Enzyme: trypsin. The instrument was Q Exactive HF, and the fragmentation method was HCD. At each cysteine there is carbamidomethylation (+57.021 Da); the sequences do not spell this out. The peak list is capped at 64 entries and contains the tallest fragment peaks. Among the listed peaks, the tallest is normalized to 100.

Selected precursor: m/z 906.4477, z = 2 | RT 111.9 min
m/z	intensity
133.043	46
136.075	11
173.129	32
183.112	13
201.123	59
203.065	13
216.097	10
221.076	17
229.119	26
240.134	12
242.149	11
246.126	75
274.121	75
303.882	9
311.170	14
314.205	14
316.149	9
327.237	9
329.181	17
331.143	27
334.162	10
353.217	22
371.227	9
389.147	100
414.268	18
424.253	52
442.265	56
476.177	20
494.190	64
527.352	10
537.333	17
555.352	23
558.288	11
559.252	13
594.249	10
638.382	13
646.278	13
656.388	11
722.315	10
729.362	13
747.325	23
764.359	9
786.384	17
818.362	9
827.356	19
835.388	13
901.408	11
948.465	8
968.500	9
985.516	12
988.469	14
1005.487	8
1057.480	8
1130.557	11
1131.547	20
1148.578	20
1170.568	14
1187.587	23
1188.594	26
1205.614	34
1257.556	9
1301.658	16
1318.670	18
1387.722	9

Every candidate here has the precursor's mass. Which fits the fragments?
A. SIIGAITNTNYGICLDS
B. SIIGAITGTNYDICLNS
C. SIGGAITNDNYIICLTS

Which one? A, SIIGAITNTNYGICLDS.

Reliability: confident
Labelled peaks: 133.043 imm C(cam); 136.075 imm Y; 173.129 a2; 183.112 b2-H2O; 201.123 b2; 203.065 y2-H2O; 216.097 internal TN; 221.076 y2; 229.119 internal LD; 242.149 internal IGA; 246.126 internal IC-CO; 274.121 internal IC; 311.170 internal ITN-H2O; 314.205 b3; 316.149 y3-H2O; 329.181 internal ITN; 331.143 internal GIC; 334.162 y3; 353.217 b4-H2O; 371.227 b4; 389.147 internal CLD; 414.268 a5; 424.253 b5-H2O; 442.265 b5; 476.177 y4-H2O; 494.190 y4; 527.352 a6; 537.333 b6-H2O; 555.352 b6; 638.382 b7-H2O; 646.278 y6-H2O; 656.388 b7; 827.356 y7; 968.500 b10-NH3; 985.516 b10; 1131.547 b11-NH3; 1148.578 b11; 1187.587 b12-H2O; 1188.594 b12-NH3; 1205.614 b12; 1257.556 y11; 1301.658 b13-NH3